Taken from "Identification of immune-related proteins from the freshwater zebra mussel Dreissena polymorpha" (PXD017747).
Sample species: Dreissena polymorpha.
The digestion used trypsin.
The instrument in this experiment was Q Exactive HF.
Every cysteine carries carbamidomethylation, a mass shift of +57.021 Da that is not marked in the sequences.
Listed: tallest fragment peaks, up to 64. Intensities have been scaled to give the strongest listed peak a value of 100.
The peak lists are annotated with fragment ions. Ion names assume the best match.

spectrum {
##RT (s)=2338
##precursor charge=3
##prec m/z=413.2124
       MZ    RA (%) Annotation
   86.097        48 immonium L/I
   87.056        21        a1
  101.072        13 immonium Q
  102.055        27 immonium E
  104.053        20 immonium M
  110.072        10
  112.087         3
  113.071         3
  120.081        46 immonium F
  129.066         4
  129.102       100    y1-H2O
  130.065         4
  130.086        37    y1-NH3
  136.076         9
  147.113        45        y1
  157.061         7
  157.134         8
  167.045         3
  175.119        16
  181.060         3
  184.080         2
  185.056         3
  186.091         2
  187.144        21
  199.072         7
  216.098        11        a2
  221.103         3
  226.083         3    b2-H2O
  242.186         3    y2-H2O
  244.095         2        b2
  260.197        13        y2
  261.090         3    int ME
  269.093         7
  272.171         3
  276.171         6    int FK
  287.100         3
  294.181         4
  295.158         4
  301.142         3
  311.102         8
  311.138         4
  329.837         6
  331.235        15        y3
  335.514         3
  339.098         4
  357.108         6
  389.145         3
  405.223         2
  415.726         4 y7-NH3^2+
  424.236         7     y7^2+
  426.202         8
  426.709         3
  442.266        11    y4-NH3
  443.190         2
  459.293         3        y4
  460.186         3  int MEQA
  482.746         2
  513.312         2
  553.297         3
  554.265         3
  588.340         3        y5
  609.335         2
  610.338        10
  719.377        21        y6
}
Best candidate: NEFKMEQALK
Certainty: confident, 99%
Calculated mass: 1236.6173 Da
Precursor mass error: -1.5 ppm
Cleavages seen: 8 of 9
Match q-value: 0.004
Protein's organism: Dreissena polymorpha
Measured neutral mass: 1236.615 Da